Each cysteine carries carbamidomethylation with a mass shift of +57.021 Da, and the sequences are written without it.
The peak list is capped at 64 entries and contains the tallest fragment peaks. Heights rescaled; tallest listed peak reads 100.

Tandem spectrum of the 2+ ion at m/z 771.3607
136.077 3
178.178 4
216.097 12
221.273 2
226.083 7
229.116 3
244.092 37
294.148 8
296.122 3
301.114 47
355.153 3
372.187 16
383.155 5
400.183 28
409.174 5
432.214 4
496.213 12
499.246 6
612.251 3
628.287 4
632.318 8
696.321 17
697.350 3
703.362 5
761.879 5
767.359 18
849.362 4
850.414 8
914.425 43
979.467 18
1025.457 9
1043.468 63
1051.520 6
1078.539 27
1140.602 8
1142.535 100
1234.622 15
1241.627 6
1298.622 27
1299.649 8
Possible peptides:
#1 NEGVVEFASLSDM(+15.99)K | 0.99
Modifications: oxidation on M13
Formula: C65H104N16O25S
Error: -0.7 ppm
Protein: Serine-arginine protein 55 (B52, P26686)
Location: 157-170
Organism: Drosophila melanogaster
Measured neutral mass: 1540.707 Da
Order not fixed by the main ion series: N1-E2, S9-L10, M13-K14
What each peak is:
294.148,y2
409.174,y3
496.213,y4
696.321,y6
767.359,y7
914.425,y8
1043.468,y9
1142.535,y10
1241.627,y11
1298.622,y12
244.092,b2
301.114,b3
400.183,b4
499.246,b5
628.287,b6
703.362,y7-64
979.467,y9-64
1025.457,y9-18
1078.539,y10-64
1234.622,y12-64
226.083,b2-18
383.155,b4-17
216.097,a2
372.187,a4
229.116,internal-VE

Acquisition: Species: Drosophila melanogaster. Experimental condition: strain: S2 cells; material: nuclear extract; extract: immunoprecipitation eluate. Cleaved with trypsin. The instrument used was Orbitrap Fusion Lumos.